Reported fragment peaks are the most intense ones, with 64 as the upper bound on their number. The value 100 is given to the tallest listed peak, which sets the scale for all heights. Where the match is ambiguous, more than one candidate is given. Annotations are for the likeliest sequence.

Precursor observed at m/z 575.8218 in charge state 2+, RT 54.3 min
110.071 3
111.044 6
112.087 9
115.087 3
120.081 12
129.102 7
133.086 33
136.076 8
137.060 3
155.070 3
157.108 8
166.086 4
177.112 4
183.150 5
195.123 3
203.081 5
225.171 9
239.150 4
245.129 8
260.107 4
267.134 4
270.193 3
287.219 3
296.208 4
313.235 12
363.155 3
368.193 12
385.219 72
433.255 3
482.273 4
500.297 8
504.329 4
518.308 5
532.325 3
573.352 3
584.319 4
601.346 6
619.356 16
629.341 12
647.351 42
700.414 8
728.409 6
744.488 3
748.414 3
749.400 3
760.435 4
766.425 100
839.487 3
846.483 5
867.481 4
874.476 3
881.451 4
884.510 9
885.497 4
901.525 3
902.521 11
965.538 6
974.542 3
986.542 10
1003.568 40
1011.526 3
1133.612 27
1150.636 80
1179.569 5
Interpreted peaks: 166.086 -> y1 +F, 267.134 -> y2 +T, 766.425 -> y6, 881.451 -> y7 +D, 270.193 -> b2 +RI, 385.219 -> b3 +D, 482.273 -> b4 +P, 629.341 -> b5 +F, 728.409 -> b6 +V, 884.510 -> b7 +R, 748.414 -> y6-H2O, 749.400 -> y6-NH3, 368.193 -> b3-NH3, 867.481 -> b7-NH3, 601.346 -> a5, 700.414 -> a6, 1150.636 -> prec, 500.297 -> int PFVR, 112.087 -> Imm-R-NH3, 120.081 -> Imm-F
Putative peptide: RIDPFVRTF
Conf.: 0.99
Also possible: -
Modifications: none
Chemical formula: C54H83N15O13
Monoisotopic mass: 1149.6295 Da
Explained intensity: 51%
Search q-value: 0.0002
From protein: Dolichyl-diphosphooligosaccharide--protein glycosyltransferase 48 kDa subunit (DDOST, P39656)
Residues: 359-367

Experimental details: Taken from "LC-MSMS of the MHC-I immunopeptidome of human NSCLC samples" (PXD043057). This one is from Homo sapiens. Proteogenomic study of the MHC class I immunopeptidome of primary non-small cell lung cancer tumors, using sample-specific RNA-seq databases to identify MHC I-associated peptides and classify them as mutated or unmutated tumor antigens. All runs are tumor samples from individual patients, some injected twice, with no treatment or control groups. Keep in mind that nobody digested this sample with a protease before measuring it. The mass spectrometer was orbitrap.